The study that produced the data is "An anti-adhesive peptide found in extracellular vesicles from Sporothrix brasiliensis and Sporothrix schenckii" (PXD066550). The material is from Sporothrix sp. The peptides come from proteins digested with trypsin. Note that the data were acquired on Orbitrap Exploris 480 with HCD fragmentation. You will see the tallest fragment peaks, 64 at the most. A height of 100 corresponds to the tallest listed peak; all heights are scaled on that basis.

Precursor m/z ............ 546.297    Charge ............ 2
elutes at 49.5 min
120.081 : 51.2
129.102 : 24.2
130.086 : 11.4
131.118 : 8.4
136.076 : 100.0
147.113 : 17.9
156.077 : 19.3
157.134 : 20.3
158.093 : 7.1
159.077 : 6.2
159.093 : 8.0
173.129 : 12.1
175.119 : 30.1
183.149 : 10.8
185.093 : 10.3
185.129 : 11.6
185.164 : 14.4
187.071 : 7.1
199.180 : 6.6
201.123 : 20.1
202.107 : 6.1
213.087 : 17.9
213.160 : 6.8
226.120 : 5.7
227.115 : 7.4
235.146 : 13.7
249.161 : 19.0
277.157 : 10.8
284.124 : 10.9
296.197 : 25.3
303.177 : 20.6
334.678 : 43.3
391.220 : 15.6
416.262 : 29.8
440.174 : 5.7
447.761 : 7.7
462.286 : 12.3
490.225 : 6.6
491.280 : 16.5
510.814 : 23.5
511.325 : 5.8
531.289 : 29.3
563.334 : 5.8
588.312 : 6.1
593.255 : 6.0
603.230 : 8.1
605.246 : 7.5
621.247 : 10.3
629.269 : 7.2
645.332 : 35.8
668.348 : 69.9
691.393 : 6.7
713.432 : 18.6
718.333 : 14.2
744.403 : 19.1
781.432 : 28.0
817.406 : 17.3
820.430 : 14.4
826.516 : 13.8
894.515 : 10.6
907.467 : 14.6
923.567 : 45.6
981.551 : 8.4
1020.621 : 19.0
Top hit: ALYVGGLDQR
Conf.: 0.98
Chemical formula: C48H78N14O15 | Calculated monoisotopic mass: 1090.5771 Da | Share of listed intensity explained: 26% | Backbone bonds with an ion: 7 of 9 | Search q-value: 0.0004 | Precursor neutral mass: 1090.579 Da | Residues the ladder does not order: A1-L2, L7-D8
Fragment annotation: 175.12 -> y1, 303.18 -> y2, 531.29 -> y4, 588.31 -> y5, 645.33 -> y6, 744.40 -> y7, 907.47 -> y8, 185.13 -> b2, 158.09 -> y1-17, 157.13 -> a2, 136.08 -> Imm-Y